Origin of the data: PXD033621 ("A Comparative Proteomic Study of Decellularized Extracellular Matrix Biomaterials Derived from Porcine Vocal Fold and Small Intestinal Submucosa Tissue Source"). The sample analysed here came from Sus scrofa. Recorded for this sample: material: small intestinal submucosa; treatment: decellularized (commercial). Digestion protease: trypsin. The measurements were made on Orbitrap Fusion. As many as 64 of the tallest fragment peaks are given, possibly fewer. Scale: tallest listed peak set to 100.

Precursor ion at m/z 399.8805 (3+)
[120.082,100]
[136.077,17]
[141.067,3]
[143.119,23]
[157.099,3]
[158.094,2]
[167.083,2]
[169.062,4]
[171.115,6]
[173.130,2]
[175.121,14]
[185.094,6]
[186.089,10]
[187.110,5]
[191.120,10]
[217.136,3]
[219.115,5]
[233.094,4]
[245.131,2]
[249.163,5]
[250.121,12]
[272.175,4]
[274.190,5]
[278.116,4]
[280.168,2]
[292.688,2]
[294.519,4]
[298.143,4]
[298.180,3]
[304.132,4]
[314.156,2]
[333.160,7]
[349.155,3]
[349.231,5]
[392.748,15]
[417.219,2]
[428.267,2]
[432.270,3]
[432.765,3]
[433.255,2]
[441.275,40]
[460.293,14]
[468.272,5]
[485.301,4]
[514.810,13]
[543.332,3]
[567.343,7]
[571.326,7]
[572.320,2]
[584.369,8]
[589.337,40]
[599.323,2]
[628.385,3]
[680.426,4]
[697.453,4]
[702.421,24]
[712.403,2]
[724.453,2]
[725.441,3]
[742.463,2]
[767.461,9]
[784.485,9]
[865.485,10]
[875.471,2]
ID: FANYIEK[Carboxymethyl]VR
Estimated probability: 0.75
Observed mass: 1196.620 Da
Matched peaks:
120.082  imm. F
136.077  imm. Y
158.094  y1-17
175.121  y1
186.089  internal AN
191.120  a2
219.115  b2
250.121  internal NY-28
274.190  y2
278.116  internal NY
333.160  b3
349.155  internal ANY
460.293  y3
571.326  y4-18
589.337  y4
599.323  precursor^2
702.421  y5
865.485  y6